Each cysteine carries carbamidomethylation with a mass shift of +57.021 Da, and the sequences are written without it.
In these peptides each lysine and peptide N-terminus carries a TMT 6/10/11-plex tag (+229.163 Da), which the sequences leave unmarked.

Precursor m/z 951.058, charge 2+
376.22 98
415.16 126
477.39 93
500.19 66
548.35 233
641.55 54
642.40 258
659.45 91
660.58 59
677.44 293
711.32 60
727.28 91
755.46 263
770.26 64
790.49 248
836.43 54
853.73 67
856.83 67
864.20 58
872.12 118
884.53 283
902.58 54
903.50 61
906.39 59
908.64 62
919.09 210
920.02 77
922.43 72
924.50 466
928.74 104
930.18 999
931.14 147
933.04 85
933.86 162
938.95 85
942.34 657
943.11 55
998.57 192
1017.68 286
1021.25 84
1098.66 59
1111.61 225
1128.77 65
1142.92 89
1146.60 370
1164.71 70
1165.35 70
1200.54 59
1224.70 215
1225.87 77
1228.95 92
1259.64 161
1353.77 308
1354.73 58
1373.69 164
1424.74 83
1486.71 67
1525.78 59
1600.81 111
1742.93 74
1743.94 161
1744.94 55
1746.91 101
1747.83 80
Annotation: [(376.22, "y1"), (415.16, "b2"), (477.39, "y2"), (548.35, "y3"), (642.40, "b4"), (659.45, "y4-H2O"), (677.44, "y4"), (755.46, "b5"), (790.49, "y5"), (884.53, "b6"), (903.50, "y6"), (942.34, "parent-H2O²⁺"), (998.57, "b7"), (1017.68, "y7"), (1111.61, "b8"), (1128.77, "y8-H2O"), (1146.60, "y8"), (1224.70, "b9"), (1225.87, "b9 M+1"), (1259.64, "y9"), (1353.77, "b10"), (1354.73, "b10 M+1"), (1373.69, "y10"), (1424.74, "b11"), (1525.78, "b12"), (1600.81, "y12")]
Best candidate: ANLNLENLLEATK
Assignment confidence: very strong, 99%
Mods: only the fixed ones
Molecular formula: C78[13C]8H147N19[15N]2O26
Calculated mass: 1900.1035 Da
Intensity explained: 53%
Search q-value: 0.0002
Stretches of unproven order: none

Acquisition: The analysed material came from Homo sapiens. Recorded for this sample: fraction: 17. Peptides were produced with trypsin as the protease. Instrument: Orbitrap Fusion Lumos, CID. Fragment tolerance: 0.5 m/z.